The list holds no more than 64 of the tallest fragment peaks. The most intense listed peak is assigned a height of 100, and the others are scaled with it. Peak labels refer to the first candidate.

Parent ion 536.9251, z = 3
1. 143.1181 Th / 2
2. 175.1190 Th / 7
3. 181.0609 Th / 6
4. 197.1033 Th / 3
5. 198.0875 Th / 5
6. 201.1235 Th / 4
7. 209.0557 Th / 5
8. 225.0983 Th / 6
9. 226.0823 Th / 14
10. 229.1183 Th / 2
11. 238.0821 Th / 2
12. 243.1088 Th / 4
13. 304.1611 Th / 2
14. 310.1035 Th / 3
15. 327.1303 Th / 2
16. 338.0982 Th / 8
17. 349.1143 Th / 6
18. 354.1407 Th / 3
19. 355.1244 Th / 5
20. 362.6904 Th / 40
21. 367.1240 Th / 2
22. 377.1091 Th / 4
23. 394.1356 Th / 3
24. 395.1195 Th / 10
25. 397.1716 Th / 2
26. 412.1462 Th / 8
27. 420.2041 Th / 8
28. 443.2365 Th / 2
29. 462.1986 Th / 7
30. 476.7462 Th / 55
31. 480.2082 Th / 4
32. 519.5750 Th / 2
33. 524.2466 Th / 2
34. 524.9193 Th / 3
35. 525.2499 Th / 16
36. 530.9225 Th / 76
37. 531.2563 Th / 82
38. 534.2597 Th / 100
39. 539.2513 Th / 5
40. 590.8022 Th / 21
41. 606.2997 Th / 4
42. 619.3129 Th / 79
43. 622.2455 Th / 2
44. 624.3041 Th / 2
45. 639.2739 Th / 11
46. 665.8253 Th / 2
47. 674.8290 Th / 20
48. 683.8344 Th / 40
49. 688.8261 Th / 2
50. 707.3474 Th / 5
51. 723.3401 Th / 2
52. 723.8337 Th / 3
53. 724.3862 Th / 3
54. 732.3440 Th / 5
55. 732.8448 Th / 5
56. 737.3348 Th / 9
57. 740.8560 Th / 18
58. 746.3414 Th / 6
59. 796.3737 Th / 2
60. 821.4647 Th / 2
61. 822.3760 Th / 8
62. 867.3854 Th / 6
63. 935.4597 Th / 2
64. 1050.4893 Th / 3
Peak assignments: 175.1190 -> y1 +R; 304.1611 -> y2 +E; 362.6904 -> y5++ +TYR; 420.2041 -> y6++ +D; 476.7462 -> y7++ +L; 534.2597 -> y8++ +D; 590.8022 -> y9++ +I; 619.3129 -> y10++ +G; 683.8344 -> y11++ +E; 740.8560 -> y12++ +N; 243.1088 -> b2 +QN; 443.2365 -> y3-NH3; 606.2997 -> y4-NH3; 707.3474 -> y5-NH3; 822.3760 -> y6-NH3; 935.4597 -> y7-NH3; 1050.4893 -> y8-NH3; 525.2499 -> y8-H2O++; 674.8290 -> y11-H2O++; 732.3440 -> y12-NH3++; 225.0983 -> b2-H2O; 226.0823 -> b2-NH3; 354.1407 -> b3-H2O; 355.1244 -> b3-NH3; 412.1462 -> b4-NH3; 524.2466 -> b5-H2O; 639.2739 -> b6-H2O; 867.3854 -> b8-H2O; 530.9225 -> p-H2O+++; 201.1235 -> int ID-CO; 229.1183 -> int ID; 531.2563 -> p-H2O+++ 13C; 732.8448 -> y12-NH3++ 13C
Best match: QNEGIDLDTYRER
Confidence: almost certain, 99%
Could also be: none in contention
Modified residues: none | Molecular formula: C66H105N21O26 | Mass error: -0.3 ppm | Explained intensity: 85% | Bonds covered: 10 of 12 | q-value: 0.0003 | Precursor neutral mass: 1607.753 Da | Order not fixed by the main ion series: T9-R11

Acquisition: Origin (species): Saccharomyces cerevisiae. The sample: material: recombinant full-length Sgo1 with condensin holo-complex; treatment: BS3 crosslinking; extract: gel band, GluC then trypsin digest. The proteins underwent trypsin digestion. The peptides were measured on Orbitrap Fusion Lumos.